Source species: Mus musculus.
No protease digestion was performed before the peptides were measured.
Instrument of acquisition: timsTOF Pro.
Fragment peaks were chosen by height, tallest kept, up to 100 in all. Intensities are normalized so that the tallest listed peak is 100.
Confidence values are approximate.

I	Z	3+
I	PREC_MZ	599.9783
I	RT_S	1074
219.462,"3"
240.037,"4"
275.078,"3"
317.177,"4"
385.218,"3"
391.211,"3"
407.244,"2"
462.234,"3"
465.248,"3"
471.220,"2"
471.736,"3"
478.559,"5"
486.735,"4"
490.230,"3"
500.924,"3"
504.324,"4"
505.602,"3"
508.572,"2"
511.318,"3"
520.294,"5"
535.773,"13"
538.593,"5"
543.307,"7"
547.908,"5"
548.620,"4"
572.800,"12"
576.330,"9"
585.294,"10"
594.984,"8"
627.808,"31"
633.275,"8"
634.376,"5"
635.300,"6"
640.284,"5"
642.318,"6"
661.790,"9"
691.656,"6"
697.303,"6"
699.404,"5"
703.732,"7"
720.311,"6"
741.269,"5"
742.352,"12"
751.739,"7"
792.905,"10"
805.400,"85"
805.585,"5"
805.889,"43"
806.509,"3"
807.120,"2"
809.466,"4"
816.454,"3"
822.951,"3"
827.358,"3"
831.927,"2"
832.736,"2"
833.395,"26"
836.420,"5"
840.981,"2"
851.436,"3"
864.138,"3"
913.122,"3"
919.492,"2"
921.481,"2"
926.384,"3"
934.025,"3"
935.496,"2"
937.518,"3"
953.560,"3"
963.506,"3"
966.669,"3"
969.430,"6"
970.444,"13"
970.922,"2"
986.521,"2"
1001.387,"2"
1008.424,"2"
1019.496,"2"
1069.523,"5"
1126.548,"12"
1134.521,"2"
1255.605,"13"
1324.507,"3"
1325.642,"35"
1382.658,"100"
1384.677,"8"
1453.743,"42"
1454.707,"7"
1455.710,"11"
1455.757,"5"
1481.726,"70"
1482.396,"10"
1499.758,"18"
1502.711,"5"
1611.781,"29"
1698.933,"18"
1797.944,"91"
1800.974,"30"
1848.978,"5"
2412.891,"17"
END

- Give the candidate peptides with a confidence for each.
  MRECISIHVGQAGVQIG
Reliability: very likely

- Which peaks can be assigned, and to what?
  317.177 = y_3; 627.808 = b_11²⁺; 633.275 = b_5; 720.311 = b_6; 805.400 = b_15²⁺; 833.395 = b_7; 970.444 = b_8; 1069.523 = b_9; 1126.548 = b_10; 1325.642 = b_12; 1382.658 = b_13; 1481.726 = b_14

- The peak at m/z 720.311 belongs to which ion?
  That peak, m/z 720.311, is b_6: the first 6 residues (MRECIS), charge 1+.

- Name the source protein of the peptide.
  Tubulin alpha-1A chain (Tuba1a, P68369), residues 1 to 17; the same sequence is also encoded elsewhere (other genes: 4).

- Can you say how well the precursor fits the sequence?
  Taking 599.9748 as the calculated m/z, the error equals +5.8 ppm.

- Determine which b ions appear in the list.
  b5, b6, b7, b8, b9, b10, b11, b12, b13, b14 and b15.